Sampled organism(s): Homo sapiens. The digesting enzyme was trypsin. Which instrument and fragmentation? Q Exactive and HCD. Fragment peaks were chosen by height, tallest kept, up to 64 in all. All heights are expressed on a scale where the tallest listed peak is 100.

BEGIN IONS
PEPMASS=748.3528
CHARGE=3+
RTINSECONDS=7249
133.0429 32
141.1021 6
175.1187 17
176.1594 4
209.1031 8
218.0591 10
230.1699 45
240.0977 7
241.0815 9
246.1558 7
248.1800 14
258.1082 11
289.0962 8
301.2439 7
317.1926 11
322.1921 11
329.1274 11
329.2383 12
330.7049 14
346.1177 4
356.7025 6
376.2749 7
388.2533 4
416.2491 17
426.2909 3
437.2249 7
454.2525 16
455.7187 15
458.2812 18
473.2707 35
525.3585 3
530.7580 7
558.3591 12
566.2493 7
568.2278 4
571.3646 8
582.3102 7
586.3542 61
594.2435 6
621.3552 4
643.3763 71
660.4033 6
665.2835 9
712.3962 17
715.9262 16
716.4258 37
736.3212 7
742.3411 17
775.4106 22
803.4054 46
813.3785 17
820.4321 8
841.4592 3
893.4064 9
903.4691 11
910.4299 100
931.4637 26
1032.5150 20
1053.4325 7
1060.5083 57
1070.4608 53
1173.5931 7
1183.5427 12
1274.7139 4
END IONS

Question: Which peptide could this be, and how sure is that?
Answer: [+229.1629]-WGLGC[+57.0215]QEIC[+57.0215]PAC[+57.0215]QHAAR
ID confidence: secure, 99%

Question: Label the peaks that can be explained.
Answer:
m/z 175.1187: y1
m/z 246.1558: y2
m/z 317.1926: y3
m/z 454.2525: y4
m/z 582.3102: y5
m/z 742.3411: y6
m/z 813.3785: y7
m/z 910.4299: y8
m/z 455.7187: y8++
m/z 1070.4608: y9
m/z 1183.5427: y10
m/z 416.2491: b1
m/z 473.2707: b2
m/z 586.3542: b3
m/z 643.3763: b4
m/z 803.4054: b5
m/z 931.4637: b6
m/z 1060.5083: b7
m/z 1173.5931: b8
m/z 437.2249: y4-NH3
m/z 893.4064: y8-NH3
m/z 1053.4325: y9-NH3
m/z 388.2533: a1
m/z 558.3591: a3
m/z 775.4106: a5
m/z 903.4691: a6
m/z 1032.5150: a7
m/z 209.1031: internal HA
m/z 218.0591: internal GC[+57.0215]
m/z 240.0977: internal QE-H2O
m/z 258.1082: internal QE
m/z 289.0962: internal C[+57.0215]Q
m/z 329.1274: internal C[+57.0215]PA
m/z 346.1177: internal GC[+57.0215]Q
m/z 594.2435: internal PAC[+57.0215]QH
m/z 665.2835: internal PAC[+57.0215]QHA
m/z 133.0429: C(cam) immonium
m/z 230.1699: cleaved tag

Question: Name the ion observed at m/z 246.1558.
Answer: At m/z 246.1558: y2, corresponding to the last 2 residues (AR), charge 1+.

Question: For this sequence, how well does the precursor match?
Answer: The deviation from the calculated m/z of 748.3538 is -1.4 ppm.

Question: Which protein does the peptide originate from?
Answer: Multiple epidermal growth factor-like domains protein 6 (MEGF6, O75095), residues 778 to 794.